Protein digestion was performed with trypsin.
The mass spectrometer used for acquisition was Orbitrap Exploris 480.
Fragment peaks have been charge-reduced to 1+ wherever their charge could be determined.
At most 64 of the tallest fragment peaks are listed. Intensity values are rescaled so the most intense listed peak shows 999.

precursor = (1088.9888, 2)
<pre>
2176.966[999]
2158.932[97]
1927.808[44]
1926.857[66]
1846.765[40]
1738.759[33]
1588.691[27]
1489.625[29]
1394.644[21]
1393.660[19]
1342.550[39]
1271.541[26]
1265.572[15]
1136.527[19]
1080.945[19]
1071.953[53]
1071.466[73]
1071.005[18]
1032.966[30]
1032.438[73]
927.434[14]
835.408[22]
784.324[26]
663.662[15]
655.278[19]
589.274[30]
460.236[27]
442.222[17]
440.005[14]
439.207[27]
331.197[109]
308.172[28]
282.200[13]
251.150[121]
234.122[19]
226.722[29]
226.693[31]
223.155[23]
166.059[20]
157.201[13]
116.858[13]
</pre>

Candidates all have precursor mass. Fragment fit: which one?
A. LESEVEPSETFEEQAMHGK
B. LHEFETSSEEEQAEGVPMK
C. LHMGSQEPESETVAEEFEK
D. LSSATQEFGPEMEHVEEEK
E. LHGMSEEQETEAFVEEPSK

E
Matched b and y ion counts: 2 for A, 3 for B, 6 for C, 2 for D and 20 for E.

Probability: 99%
Matched peaks: [(223.155, "a(2)+"), (251.150, "b(2)+"), (308.172, "b(3)+"), (331.197, "y(3)+"), (439.207, "b(4)+"), (442.222, "y(4)-H2O+"), (460.236, "y(4)+"), (589.274, "y(5)+"), (655.278, "b(6)+"), (784.324, "b(7)+"), (835.408, "y(7)+"), (1032.438, "y(18)++"), (1136.527, "y(10)+"), (1265.572, "y(11)+"), (1271.541, "b(11)+"), (1342.550, "b(12)+"), (1393.660, "y(12)+"), (1489.625, "b(13)+"), (1588.691, "b(14)+"), (1738.759, "y(15)+"), (1846.765, "b(16)+"), (1926.857, "y(17)+"), (2176.966, "precursor+")]